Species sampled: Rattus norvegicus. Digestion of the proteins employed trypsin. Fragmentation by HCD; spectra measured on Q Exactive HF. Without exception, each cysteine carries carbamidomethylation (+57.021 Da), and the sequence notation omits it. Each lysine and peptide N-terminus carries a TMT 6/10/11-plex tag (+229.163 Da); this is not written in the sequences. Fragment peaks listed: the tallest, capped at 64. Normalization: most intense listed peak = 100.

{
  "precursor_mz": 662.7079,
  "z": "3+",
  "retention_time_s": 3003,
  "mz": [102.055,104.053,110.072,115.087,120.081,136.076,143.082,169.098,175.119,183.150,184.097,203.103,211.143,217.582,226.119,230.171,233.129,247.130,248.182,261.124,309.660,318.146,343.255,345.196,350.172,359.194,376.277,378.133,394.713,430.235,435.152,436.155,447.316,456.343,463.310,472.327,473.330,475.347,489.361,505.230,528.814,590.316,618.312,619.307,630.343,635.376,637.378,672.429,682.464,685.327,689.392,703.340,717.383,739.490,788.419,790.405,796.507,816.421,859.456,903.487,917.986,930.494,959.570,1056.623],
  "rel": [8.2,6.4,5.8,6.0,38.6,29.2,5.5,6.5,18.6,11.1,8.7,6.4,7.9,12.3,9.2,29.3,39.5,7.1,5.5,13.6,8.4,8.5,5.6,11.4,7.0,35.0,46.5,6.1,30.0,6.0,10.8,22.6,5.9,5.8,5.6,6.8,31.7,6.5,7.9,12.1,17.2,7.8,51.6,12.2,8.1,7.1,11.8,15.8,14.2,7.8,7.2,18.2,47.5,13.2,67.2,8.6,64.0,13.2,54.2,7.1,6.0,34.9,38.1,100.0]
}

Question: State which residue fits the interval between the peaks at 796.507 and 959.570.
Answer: A difference of 163.063 is observed; it matches tyrosine (Y), residue mass 163.063.

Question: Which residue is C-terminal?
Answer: Arginine (R)

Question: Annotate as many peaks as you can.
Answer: 1056.623 is y10+, 788.419 is b5+, 796.507 is y8+, 859.456 is b6+, 618.312 is b3+, 717.383 is b4+, 233.129 is int PY-CO, 959.570 is y9+, 930.494 is b7+, 230.171 is tag ion, 136.076 is imm. Y, 175.119 is y1+, 528.814 is y10++, 682.464 is y6+, 261.124 is int PY, 739.490 is y7+, 505.230 is b2+, 345.196 is b1+, 183.150 is int PI-CO, 318.146 is int PYG, 211.143 is int PI, 590.316 is a3+, 689.392 is a4+, 635.376 is y13++, 472.327 is y4+, 169.098 is int AP, 115.087 is int AA-CO, 143.082 is int AA

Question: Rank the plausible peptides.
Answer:
* DCLVAAAPYGGPIALLR | 0.99